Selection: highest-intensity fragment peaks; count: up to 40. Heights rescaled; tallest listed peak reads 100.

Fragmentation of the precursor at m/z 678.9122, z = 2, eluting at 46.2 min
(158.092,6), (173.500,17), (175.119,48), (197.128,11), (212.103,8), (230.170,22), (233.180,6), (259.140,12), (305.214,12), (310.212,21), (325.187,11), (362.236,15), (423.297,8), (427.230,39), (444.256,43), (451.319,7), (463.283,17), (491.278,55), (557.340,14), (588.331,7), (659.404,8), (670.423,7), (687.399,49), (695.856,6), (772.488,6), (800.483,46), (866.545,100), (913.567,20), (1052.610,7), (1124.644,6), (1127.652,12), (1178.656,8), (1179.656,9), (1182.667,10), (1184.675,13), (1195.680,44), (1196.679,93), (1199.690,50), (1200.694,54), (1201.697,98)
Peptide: (+304.21)-GEPVIIPATR [high, 99%]
Modified residues: a TMTpro tag on the N-terminus; Theoretical neutral mass: 1355.8097 Da; Precursor mass error: +0.1 ppm; Intensity explained: 53%; Bond coverage: 7 of 9; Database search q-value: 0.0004; Protein match: Katanin p80 WD40 repeat-containing subunit B1 (Katnb1, A0A0G2JX20); Protein positions: 450-459; Taxon: Rattus norvegicus; Stretches of unproven order: P7-T9
Peak labels: 175.119 = y1, 444.256 = y4, 557.340 = y5, 670.423 = y6, 866.545 = y8, 362.236 = b1, 491.278 = b2, 588.331 = b3, 687.399 = b4, 800.483 = b5, 913.567 = b6, 158.092 = y1-NH3, 259.140 = y2-NH3, 427.230 = y4-NH3, 463.283 = a2, 659.404 = a4, 772.488 = a5, 197.128 = PV internal, 310.212 = PVI internal, 423.297 = PVII internal, 305.214 = cleaved tag

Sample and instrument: Organism(s): Rattus norvegicus. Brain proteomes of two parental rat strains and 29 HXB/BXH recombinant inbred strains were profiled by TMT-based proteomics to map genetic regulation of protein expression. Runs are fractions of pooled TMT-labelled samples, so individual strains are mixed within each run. Sample details: material: whole brain. The peptides result from digestion with trypsin. Acquisition: HCD on Orbitrap Fusion.